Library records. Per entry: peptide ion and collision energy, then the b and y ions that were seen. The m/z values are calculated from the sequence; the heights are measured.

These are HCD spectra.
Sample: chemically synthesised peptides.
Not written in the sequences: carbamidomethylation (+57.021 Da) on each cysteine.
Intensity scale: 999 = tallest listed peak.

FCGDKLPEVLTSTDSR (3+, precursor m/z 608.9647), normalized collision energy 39
175.119 999 y1
262.151 449 y2
308.106 69 b2
478.226 131 y4
565.258 225 y5
609.322 877 y11++
666.305 417 y6
721.334 194 b6
779.389 243 y7
878.458 145 y8
1007.500 91 y9
1046.498 105 b9
1104.553 144 y10

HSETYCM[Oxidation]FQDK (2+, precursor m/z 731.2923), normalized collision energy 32
147.113 247 y1
225.098 999 b2
262.140 434 y2
309.630 12 b5++
354.141 160 b3
389.645 37 b6++
390.198 165 y3
455.188 135 b4
504.202 16 y7++
537.267 289 y4
618.252 165 b5
619.247 42 y9++
684.302 79 y5
778.282 179 b6
844.333 142 y6
925.318 157 b7
1007.396 101 y7
1072.386 80 b8
1108.444 130 y8
1200.445 36 b9
1237.486 166 y9
1315.472 43 b10
1324.518 274 y10

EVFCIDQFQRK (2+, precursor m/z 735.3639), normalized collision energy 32
147.113 48 y1
229.118 690 b2
303.214 194 y2
353.703 14 y5++
376.187 146 b3
411.217 42 y6++
431.272 179 y3
467.759 69 y7++
536.217 186 b4
547.774 475 y8++
578.341 257 y4
621.308 999 y9++
649.301 15 b5
670.843 113 y10++
706.399 650 y5
764.328 18 b6
821.426 871 y6
892.387 3 b7
934.510 555 y7
1039.455 6 b8
1094.541 541 y8
1241.609 410 y9
1323.615 22 b10

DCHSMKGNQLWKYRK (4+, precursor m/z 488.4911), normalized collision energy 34
147.113 480 y1
233.642 73 y3++
250.582 22 b4++
276.065 147 b2
297.690 91 y4++
303.214 96 y2
353.476 25 b9+++
390.729 157 y5++
408.660 41 b7++
413.124 211 b3
440.923 82 y10+++
447.271 72 y6++
465.681 157 b8++
466.277 999 y3
484.603 33 y11+++
500.156 295 b4
513.614 177 y12+++
529.711 195 b9++
559.300 593 y13+++
568.322 89 y8++
586.253 89 b10++
594.372 721 y4
596.833 706 y9++
612.643 65 y14+++
631.196 112 b5
660.880 211 y10++
726.401 72 y11++
769.917 82 y12++
780.452 493 y5
893.536 76 y6

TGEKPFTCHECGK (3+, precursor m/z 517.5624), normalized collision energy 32
147.113 564 y1
159.076 413 b2
204.134 251 y2
288.119 180 b3
315.637 121 y5++
364.165 485 y3
461.210 172 b8++
493.208 401 y4
568.237 999 y9++
630.266 320 y5
632.284 342 y10++
725.316 350 y12++
790.297 216 y6
891.345 160 y7
1038.413 169 y8
1135.466 235 y9

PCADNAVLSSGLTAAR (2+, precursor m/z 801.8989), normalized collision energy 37
175.119 496 y1
258.091 685 b2
317.193 64 y3
329.128 222 b3
444.155 484 b4
558.198 78 b5
588.346 113 y6
629.235 186 b6
675.378 184 y7
762.410 613 y8
875.495 999 y9
974.563 632 y10
1045.600 400 y11
1159.643 337 y12
1274.670 295 y13
1345.707 360 y14

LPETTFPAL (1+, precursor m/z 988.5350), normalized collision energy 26
203.139 8 y2
211.144 40 b2
300.192 310 y3
340.187 47 b3
441.234 110 b4
447.260 280 y4
542.282 201 b5
649.356 31 y6
689.350 999 b6
786.403 38 b7
857.440 159 b8
875.451 88 y8

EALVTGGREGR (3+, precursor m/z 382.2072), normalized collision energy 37
175.119 170 y1
201.087 71 b2
232.140 245 y2
259.146 9 y4++
287.656 31 y5++
316.167 239 y6++
361.183 125 y3
366.691 999 y7++
416.225 563 y8++
472.767 138 y9++
508.286 20 y10++
517.284 9 y4
631.327 43 y6
732.375 78 y7
831.443 10 y8

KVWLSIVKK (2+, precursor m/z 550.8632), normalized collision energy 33
147.113 374 y1
228.171 268 b2
275.208 291 y2
374.276 135 y3
414.250 55 b3
437.281 32 y7++
487.360 48 y4
527.334 63 b4
574.392 297 y5
614.366 37 b5
687.476 265 y6
727.450 144 b6
826.519 156 b7
873.556 999 y7
954.614 61 b8
972.624 381 y8

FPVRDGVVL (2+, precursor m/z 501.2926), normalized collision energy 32
132.102 279 y1
231.170 206 y2
245.128 22 b2
336.677 21 b6++
386.211 66 b7++
427.758 88 y8++
435.745 23 b8++
500.298 33 b4
615.325 20 b5
658.388 50 y6
672.346 114 b6
757.457 204 y7
771.415 999 b7
854.509 256 y8
870.483 299 b8